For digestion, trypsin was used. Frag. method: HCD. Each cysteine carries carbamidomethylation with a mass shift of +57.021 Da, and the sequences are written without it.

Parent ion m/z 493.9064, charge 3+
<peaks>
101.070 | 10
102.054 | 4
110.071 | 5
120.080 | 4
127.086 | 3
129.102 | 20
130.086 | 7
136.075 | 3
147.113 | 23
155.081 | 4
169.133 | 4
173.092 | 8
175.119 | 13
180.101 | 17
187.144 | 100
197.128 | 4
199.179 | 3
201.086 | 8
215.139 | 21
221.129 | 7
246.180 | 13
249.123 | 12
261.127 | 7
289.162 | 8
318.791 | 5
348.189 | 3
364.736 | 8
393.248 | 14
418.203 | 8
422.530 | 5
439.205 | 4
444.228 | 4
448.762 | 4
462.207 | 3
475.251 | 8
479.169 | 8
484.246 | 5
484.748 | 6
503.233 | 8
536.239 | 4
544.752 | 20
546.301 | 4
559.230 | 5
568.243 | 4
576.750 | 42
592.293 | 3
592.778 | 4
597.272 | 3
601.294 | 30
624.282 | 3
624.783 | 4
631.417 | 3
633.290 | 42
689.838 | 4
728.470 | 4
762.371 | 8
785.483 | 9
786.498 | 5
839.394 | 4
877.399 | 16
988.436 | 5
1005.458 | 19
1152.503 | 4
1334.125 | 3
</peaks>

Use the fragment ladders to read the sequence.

The precursor at m/z 493.9064 with charge 3+ has a neutral mass of 1478.697 Da.

The y series goes from the C-terminus, and its starting value is water plus a proton (19.018):
y1 175.119: +156.101 = R
y2 289.162: +114.043 = N
y3 418.203: +129.041 = E
y4 546.301: +128.098 = K
y6 762.371: +216.070 = a gap consistent with D + T, or E + S
y7 877.399: +115.028 = D
y8 1005.458: +128.059 = Q
y9 1152.503: +147.045 = M(+15.99)
Delta (MH+ - last y): 327.20 = an unassigned stretch

b series (read from the N-terminus; start 1.007, a proton):
b2 215.139: +214.132 = a gap consistent with L/I + T
b4 475.251: +260.112 = a gap consistent with L/I + M(+15.99), or P + Y

The complement of y 1152.503 lies 113.07 from b 215.139: L/I

Together the steps give (214.132 Da)LM[+15.9949]QD(216.070 Da)KENR, with each open stretch written as its mass. Leu and Ile weigh the same, so both are written L.

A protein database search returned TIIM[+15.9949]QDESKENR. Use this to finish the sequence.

214.132 = TI (calculated 214.132)
216.070 = ES (calculated 216.075)
Total: 1478.704 Da calculated, 1478.697 Da from the precursor.

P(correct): 99%
Ion assignments: Q immonium at 101.070 | E immonium at 102.054 | y1 at 175.119 | a2 at 187.144 | b2-H2O at 197.128 | b2 at 215.139 | internal IM[+15.9949] at 261.127 | y2 at 289.162 | y3 at 418.203 | y10+++ at 422.530 | y7++ at 439.205 | b4 at 475.251 | y8++ at 503.233 | y9-CH4SO++ at 544.752 | y4 at 546.301 | y9-NH3++ at 568.243 | y9++ at 576.750 | y10-CH4SO++ at 601.294 | y10-H2O++ at 624.282 | y10-NH3++ at 624.783 | y10++ at 633.290 | y11++ at 689.838 | y6 at 762.371 | y7 at 877.399 | y8-NH3 at 988.436 | y8 at 1005.458 | y9 at 1152.503